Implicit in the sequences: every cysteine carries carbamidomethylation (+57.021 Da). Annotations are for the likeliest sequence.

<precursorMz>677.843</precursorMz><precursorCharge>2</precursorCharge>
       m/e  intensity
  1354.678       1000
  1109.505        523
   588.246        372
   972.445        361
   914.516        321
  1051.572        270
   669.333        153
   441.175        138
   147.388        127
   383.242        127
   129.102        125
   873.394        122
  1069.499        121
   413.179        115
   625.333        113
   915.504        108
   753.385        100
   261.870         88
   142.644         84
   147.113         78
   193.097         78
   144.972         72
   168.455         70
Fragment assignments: 147.113: y1; 383.242: y3; 914.516: y8; 1051.572: y9; 441.175: b4; 588.246: b5; 972.445: b9; 1109.505: b10; 129.102: y1-H2O; 413.179: a4; 669.333: parent-NH3²⁺; 1354.678: parent
Possible identities:
  DSTHFIDGVHVK, 0.99
Mods: none | Formula: C60H91N17O19 | Monoisotopic mass: 1353.6677 Da | Share of listed intensity explained: 77% | Bond coverage: 6 of 11 | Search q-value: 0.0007 | Stretches of unproven order: D1-T3, I6-V9

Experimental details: The study's record names Spodoptera frugiperda and Trichoplusia ni. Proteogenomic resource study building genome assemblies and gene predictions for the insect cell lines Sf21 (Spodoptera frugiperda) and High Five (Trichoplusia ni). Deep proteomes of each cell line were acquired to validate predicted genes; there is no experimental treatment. Sample conditions: strain: High Five; material: cells; extract: tryptic peptides, high pH reversed-phase prefractionated; method: MaxQuant Andromeda peak list, HCD FTMS. enzyme=trypsin. Peaks come from MaxQuant's processed lists, in which most multiply charged fragments are given as 1+.